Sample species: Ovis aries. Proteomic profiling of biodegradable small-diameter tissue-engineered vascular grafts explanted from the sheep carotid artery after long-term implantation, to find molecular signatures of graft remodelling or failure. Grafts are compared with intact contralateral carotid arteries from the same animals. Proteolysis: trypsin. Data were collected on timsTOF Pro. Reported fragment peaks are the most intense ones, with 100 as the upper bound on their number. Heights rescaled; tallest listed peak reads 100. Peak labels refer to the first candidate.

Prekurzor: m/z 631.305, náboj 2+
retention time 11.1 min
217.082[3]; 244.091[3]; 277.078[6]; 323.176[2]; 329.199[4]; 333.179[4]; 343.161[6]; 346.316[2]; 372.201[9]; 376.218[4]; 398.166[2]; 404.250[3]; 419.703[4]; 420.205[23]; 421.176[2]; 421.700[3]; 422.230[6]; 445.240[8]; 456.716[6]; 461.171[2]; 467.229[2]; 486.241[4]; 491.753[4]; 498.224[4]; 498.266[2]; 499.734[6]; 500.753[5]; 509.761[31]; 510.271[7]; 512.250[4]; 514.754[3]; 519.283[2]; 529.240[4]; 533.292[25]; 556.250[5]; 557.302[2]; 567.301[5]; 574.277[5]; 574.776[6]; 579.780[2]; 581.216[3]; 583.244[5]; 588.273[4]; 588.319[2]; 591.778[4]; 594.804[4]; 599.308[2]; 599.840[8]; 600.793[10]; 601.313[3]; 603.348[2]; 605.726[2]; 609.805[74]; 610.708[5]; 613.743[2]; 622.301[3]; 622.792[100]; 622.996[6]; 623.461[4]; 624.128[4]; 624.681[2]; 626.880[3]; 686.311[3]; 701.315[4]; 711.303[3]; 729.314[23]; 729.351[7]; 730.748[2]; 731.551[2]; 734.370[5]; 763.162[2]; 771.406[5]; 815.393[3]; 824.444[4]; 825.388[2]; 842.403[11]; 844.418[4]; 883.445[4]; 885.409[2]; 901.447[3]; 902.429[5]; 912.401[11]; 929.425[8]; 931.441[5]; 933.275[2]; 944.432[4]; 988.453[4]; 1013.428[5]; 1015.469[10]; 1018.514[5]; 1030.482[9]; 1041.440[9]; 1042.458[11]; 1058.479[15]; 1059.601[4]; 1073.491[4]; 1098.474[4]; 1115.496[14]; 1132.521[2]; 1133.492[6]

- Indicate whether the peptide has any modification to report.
  Yes, modified as follows: carbamylation on the N-terminus.

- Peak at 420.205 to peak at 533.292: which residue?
  The residue mass of leucine or isoleucine (L/I) is 113.084, which matches the gap of 113.087.

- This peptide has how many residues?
  Length: 11 residues.

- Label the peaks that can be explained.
  333.179 [y3 +EGK], 420.205 [y4 +S], 533.292 [y5 +L], 445.240 [y8++ +RAE], 1018.514 [y9 +E], 509.761 [y9++], 574.277 [y10++ +E], 244.091 [b2 +(+43.01)-AE], 529.240 [b4 +ER], 729.314 [b6 +AE], 842.403 [b7 +L], 421.700 [b7++], 929.425 [b8 +S], 1058.479 [b9 +E], 1115.496 [b10 +G], 500.753 [y9-H2O++], 583.244 [b5-NH3], 711.303 [b6-H2O], 825.388 [b7-NH3], 912.401 [b8-NH3], 456.716 [b8-NH3++], 1041.440 [b9-NH3], 1098.474 [b10-NH3], 701.315 [a6], 1030.482 [a9], 622.301 [precursor-H2O++], 622.792 [precursor-NH3++], 217.082 [internal SE], 574.776 [y10++ isotope]

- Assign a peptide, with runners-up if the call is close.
  (+43.01)-AEERAELSEGK
Confidence: 85%

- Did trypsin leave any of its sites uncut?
  Missed cleavage count: 1; located after R4.

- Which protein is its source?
  Tropomyosin 1 (TPM1, A0AC11BDF6), residues 258 to 268 (shared; other genes: 1).

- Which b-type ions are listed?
  b2, b4, b6, b7, b8, b9 and b10.